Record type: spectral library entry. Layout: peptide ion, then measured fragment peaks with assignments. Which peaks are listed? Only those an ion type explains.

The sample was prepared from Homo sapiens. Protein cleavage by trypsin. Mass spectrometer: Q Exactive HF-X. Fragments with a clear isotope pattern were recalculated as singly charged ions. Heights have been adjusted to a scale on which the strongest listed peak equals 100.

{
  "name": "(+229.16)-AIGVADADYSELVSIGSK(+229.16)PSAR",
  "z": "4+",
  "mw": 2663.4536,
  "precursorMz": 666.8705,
  "mz_values": [1837.986,1722.962,1559.896,1541.886,1472.865,1454.855,1343.822,1321.652,1303.637,1230.738,1174.596,1131.669,1114.642,1105.573,1044.637,942.510,931.553,924.499,914.529,874.531,827.484,787.499,756.446,641.419,570.382,542.387,502.319,471.313,430.241,414.292,413.214,373.135,330.166,302.098,301.207,273.212,251.103,243.134,233.092,230.170,217.082,215.139,199.071,187.072,175.119,159.076,136.076,102.055],
  "intensity_values": [8.3,13.7,51.5,3.5,25.1,3.7,47.8,4.8,4.3,77.3,5.5,100.0,3.1,4.8,26.7,73.0,47.5,4.1,4.3,8.0,13.8,3.4,56.8,26.0,63.5,11.7,4.1,40.7,24.0,14.0,4.9,7.4,9.9,11.4,14.2,3.4,12.2,4.4,5.5,30.8,14.9,4.0,3.0,24.2,16.0,5.5,80.8,4.5],
  "ion": ["y15+","y14+","y13+","y13-H2O+","y12+","y12-H2O+","y11+","b11+","b11-H2O+","y10+","b10-H2O+","y9+","y9-NH3+","b9+","y8+","b8+","y7+","b8-H2O+","y7-NH3+","y6+","b7+","y5+","b6+","b5+","b4+","a4+","int(GSK(+229.16))","b3+","y4+","b2+","y4-NH3+","int(ADAD)","int(SEL)","int(DAD)","b1+","a1+","int(YS)","int(EL)","int(YS-H2O)","tag ion","int(SE)","int(EL-CO)","int(SE-H2O)","int(AD)","y1+","int(SA)","imm(Y)","imm(E)"]
}
Estimated probability: 99%

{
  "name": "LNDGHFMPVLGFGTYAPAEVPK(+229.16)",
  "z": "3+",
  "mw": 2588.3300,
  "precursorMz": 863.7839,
  "mz_values": [1468.698,1181.576,1124.557,1011.471,940.569,869.531,815.351,787.357,772.479,701.441,684.310,656.315,572.398,537.242,509.247,473.329,397.208,376.276,369.177,342.157,298.140,262.119,230.170,205.097,197.129,177.102,169.134,169.097,159.077,141.102,136.076,120.081,110.071],
  "intensity_values": [1.9,10.4,4.7,10.4,2.4,32.4,18.2,2.8,5.9,5.8,10.6,4.8,8.6,5.7,2.6,100.0,6.5,16.9,2.7,2.0,26.0,1.7,28.3,3.9,5.4,4.3,6.0,16.2,2.1,7.0,18.6,18.8,6.7],
  "ion": ["b14-H2O+","b11+","b10+","b9+","y7+","y6+","b7+","a7+","y5+","y4+","b6+","b12-NH3++","y3+","b5+","a5+","y2+","int(PAEV)","y1+","int(APAE)","int(GHF)","int(PAE)","int(GFG)","tag ion","int(GF)","int(PV)","int(GF-CO)","int(PV-CO)","int(AP)","int(GT)","int(AP-CO)","imm(Y)","imm(F)","imm(H)"]
}
Estimated probability: 99%

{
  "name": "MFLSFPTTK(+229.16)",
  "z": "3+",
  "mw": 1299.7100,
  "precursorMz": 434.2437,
  "mz_values": [891.514,675.423,657.413,578.371,560.360,479.232,477.323,461.221,459.312,392.200,376.275,348.191,330.181,279.116,261.160,251.121,245.128,239.165,235.108,233.165,230.170,230.160,207.113,201.123,199.108,183.113,181.097,173.128,171.113,120.081,104.053],
  "intensity_values": [2.5,17.7,25.5,37.8,5.8,3.0,77.5,7.7,9.3,6.3,57.8,11.5,31.8,34.8,18.4,89.8,2.5,2.5,6.6,22.8,24.5,1.9,16.3,9.2,5.1,2.5,4.6,2.7,8.8,100.0,44.5],
  "ion": ["y6-H2O+","y4+","y4-H2O+","y3+","y3-H2O+","b4+","y2+","b4-H2O+","y2-H2O+","b3+","y1+","int(FLS)","int(FLS-H2O)","b2+","int(FL)","a2+","int(FP)","y2++","int(SF)","int(FL-CO)","tag ion","y2-H2O++","int(SF-CO)","int(LS)","int(PT)","int(LS-H2O)","int(PT-H2O)","int(LS-CO)","int(PT-CO)","imm(F)","imm(M)"]
}
Estimated probability: 99%

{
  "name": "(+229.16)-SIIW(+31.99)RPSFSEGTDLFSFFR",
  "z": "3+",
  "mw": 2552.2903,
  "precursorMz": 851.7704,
  "mz_values": [2553.302,2237.106,2124.021,2085.055,2067.042,1998.021,1993.911,1850.952,1737.868,1719.857,1636.767,1622.843,1464.772,1452.681,1436.778,1305.612,1218.581,1089.538,1084.604,931.468,917.542,900.515,889.548,816.442,761.444,703.358,556.288,543.372,469.256,452.230,430.287,402.292,322.188,317.202,305.161,289.207,235.108,230.170,207.113,175.119,158.093,120.081,112.087],
  "intensity_values": [100.0,3.1,2.7,7.3,10.4,7.1,12.4,14.0,66.0,4.3,14.0,5.5,5.6,2.7,4.3,8.6,5.0,10.7,3.2,3.3,8.0,8.1,2.7,26.9,3.8,4.2,5.0,12.6,2.9,3.1,10.2,3.6,3.2,7.8,10.5,3.0,3.0,17.1,3.0,19.0,3.9,38.5,3.3],
  "ion": ["parent+","y18+","y17+","b16+","b16-H2O+","b15+","y16-NH3+","b14+","b13+","b13-H2O+","y14+","b12+","b10+","y12+","a10+","y11+","y10+","y9+","b7-NH3+","y7+","b5+","b5-NH3+","a5+","y6+","b4+","y5+","y4+","b3+","y3+","y3-NH3+","b2+","a2+","y2+","b1+","y2-NH3+","a1+","int(SF)","tag ion","int(SF-CO)","y1+","y1-NH3+","imm(F)","imm(R-NH3)"]
}
Estimated probability: 90%

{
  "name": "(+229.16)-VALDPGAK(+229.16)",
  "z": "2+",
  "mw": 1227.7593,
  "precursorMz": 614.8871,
  "mz_values": [1228.768,900.536,716.416,628.387,601.388,513.360,504.335,447.313,400.276,376.276,372.281,329.239,301.244,230.171],
  "intensity_values": [29.9,4.5,3.8,35.3,63.4,16.0,2.8,8.9,16.2,24.0,2.9,32.4,25.5,100.0],
  "ion": ["parent+","y7+","y5+","b4+","y4+","b3+","y3+","y2+","b2+","y1+","a2+","b1+","a1+","tag ion"]
}
Estimated probability: 99%

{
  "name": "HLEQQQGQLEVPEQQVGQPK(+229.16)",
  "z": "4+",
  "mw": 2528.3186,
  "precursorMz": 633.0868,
  "mz_values": [1290.645,1191.576,1062.533,949.449,885.535,821.390,764.369,757.479,658.410,636.310,601.387,582.290,508.252,483.220,473.330,380.192,376.276,362.183,355.161,251.150,237.168,230.170,223.156,110.071,102.055,101.071],
  "intensity_values": [7.1,8.8,9.6,18.8,5.2,16.7,18.1,10.1,43.3,23.0,6.4,8.1,12.4,21.4,100.0,7.3,29.4,7.0,23.9,14.2,9.5,30.4,6.5,30.0,6.3,21.1],
  "ion": ["b11+","b10+","b9+","b8+","y6+","b7+","b6+","y5+","y4+","b5+","y3+","int(PEQQV)","b4+","int(PEQQ)","y2+","b3+","y1+","b3-H2O+","int(PEQ)","b2+","y2++","tag ion","a2+","imm(H)","imm(E)","imm(Q)"]
}
Estimated probability: 99%